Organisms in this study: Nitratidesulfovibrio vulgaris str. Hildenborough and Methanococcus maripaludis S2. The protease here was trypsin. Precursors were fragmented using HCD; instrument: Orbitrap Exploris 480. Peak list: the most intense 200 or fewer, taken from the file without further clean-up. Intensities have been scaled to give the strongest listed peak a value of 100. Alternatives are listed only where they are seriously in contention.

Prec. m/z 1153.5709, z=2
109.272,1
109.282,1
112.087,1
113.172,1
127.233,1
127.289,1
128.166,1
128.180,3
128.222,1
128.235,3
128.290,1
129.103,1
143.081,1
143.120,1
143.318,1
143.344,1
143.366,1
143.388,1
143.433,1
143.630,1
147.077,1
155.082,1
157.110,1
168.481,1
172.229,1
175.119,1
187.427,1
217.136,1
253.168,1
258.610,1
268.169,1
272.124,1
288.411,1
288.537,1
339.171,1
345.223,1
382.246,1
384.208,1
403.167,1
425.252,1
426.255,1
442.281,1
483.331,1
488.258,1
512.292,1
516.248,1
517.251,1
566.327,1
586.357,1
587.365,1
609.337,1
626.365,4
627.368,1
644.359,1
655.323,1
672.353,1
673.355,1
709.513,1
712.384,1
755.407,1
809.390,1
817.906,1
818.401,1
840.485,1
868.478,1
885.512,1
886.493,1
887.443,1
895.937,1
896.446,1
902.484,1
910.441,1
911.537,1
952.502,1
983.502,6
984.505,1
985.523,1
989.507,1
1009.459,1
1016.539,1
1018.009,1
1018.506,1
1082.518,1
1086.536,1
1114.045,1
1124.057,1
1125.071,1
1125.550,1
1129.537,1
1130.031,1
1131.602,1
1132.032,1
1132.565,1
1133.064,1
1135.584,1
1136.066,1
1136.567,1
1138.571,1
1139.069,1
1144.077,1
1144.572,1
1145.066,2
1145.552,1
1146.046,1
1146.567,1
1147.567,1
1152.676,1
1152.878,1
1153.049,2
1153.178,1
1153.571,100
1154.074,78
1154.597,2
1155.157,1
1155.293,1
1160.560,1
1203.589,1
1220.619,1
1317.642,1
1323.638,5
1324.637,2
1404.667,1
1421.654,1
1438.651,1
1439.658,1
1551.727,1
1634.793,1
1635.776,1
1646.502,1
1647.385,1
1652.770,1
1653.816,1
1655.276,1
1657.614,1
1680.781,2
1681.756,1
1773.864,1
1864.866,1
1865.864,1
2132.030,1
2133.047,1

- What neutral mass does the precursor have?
  2305.127 Da; that is (m/z − 1.00728) times 2.

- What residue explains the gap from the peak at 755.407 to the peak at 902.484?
  Observed 147.077, residue mass 147.068, matched to phenylalanine (F).

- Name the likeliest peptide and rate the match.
  AAEMLRPVDYGNSFEPSPGIR
Conf.: high, 99%
Other contenders: none in contention

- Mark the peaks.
  175.119,y1 +R
345.223,y3 +GI
442.281,y4 +P
626.365,y6 +PS
755.407,y7 +E
902.484,y8 +F
989.507,y9 +S
1160.560,y11 +GN
1323.638,y12 +Y
1438.651,y13 +D
1634.793,y15 +PV
817.906,y15^2
895.937,y16^2 +R
952.502,y17^2 +L
1018.009,y18^2 +M
1082.518,y19^2 +E
143.081,b2 +AA
272.124,b3 +E
403.167,b4 +M
516.248,b5 +L
672.353,b6 +R
868.478,b8 +PV
983.502,b9 +D
1203.589,b11 +YG
1317.642,b12 +N
1404.667,b13 +S
1551.727,b14 +F
1680.781,b15 +E
1864.866,b17 +PS
2132.030,b20 +PGI
157.110,y1-H2O
425.252,y4-NH3
512.292,y5-NH3
609.337,y6-NH3
1086.536,y10-NH3
1421.654,y13-NH3
809.390,y15-NH3^2
1773.864,y16-NH3
887.443,y16-NH3^2
655.323,b6-NH3
1129.537,b10-NH3
488.258,a5
644.359,a6
840.485,a8
1144.572,precursor-H2O^2
1145.066,precursor-NH3^2
1153.571,precursor^2
155.082,PG internal
268.169,PGI internal
112.087,imm. R-NH3
426.255,y4-NH3 isotope
517.251,b5 isotope
627.368,y6 isotope
673.355,b6 isotope
818.401,y15^2 isotope
896.446,y16^2 isotope
984.505,b9 isotope
1018.506,y18^2 isotope
1154.074,precursor^2 isotope
1324.637,y12 isotope
1439.658,y13 isotope
1865.864,b17 isotope
2133.047,b20 isotope

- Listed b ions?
  b2, b3, b4, b5, b6, b8, b9, b11, b12, b13, b14, b15, b17 and b20.

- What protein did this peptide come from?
  Metallo-beta-lactamase family protein (DVU_1530, Q72BV4, Nitratidesulfovibrio vulgaris), residues 135 to 155.

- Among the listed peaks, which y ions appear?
  y1, y3, y4, y6, y7, y8, y9, y11, y12, y13, y15, y16, y17, y18 and y19.